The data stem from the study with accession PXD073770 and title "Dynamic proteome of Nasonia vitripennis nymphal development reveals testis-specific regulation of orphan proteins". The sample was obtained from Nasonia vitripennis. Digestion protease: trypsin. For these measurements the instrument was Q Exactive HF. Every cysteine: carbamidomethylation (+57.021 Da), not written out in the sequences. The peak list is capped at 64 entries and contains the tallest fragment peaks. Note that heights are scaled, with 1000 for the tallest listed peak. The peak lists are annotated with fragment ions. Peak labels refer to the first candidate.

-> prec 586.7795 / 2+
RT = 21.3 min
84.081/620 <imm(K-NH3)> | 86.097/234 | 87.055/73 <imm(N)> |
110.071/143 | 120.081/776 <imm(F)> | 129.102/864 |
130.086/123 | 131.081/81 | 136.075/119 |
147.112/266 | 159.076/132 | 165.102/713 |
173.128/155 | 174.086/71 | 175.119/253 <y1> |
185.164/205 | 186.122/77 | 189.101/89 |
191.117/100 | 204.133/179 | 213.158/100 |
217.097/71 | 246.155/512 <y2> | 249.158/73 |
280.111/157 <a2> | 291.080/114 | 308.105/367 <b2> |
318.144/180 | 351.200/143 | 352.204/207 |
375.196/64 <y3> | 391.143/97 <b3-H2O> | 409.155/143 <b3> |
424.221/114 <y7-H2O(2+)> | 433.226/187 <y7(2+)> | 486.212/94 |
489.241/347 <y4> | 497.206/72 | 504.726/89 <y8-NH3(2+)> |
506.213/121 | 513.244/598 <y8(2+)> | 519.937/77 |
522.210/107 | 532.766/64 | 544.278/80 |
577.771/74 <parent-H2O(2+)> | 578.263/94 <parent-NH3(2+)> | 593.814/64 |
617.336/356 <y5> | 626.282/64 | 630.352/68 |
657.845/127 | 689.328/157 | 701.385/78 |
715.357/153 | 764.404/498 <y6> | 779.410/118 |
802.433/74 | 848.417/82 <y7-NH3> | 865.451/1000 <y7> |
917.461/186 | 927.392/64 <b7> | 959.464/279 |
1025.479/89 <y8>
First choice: FCTFKNEAR
Estimated probability: 99%
Theoretical neutral mass: 1171.5444 Da | Mass error: +0.0 ppm | Intensity explained: 51% | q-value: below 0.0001 | Taxon: Nasonia vitripennis